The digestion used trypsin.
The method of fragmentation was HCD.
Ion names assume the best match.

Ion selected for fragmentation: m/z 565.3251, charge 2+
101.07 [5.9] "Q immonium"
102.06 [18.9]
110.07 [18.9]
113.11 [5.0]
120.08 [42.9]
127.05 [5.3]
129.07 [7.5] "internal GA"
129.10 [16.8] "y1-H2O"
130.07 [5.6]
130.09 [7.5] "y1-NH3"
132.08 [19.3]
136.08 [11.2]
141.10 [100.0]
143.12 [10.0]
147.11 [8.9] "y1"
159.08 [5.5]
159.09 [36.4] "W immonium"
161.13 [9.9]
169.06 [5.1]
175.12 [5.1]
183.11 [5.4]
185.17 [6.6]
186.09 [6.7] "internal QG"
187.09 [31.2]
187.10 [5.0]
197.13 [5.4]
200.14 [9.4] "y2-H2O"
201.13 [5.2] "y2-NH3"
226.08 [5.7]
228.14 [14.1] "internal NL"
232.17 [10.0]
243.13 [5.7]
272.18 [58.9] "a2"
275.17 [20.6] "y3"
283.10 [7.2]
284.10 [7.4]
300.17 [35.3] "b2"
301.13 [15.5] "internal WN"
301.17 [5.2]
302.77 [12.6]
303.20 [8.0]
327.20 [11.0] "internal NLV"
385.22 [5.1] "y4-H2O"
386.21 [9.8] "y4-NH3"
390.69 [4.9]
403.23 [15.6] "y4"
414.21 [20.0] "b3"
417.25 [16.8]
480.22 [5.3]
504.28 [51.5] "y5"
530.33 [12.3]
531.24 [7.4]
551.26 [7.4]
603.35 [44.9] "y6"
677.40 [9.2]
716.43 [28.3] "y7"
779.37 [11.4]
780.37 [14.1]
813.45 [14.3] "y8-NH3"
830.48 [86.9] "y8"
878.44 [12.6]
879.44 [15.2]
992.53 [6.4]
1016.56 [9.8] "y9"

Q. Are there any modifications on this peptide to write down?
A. Nope.

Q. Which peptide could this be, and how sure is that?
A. LWNLVTQGAK
Assignment confidence: secure, 99%

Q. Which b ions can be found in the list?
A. b2 and b3.

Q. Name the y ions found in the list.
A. y1, y3, y4, y5, y6, y7, y8 and y9.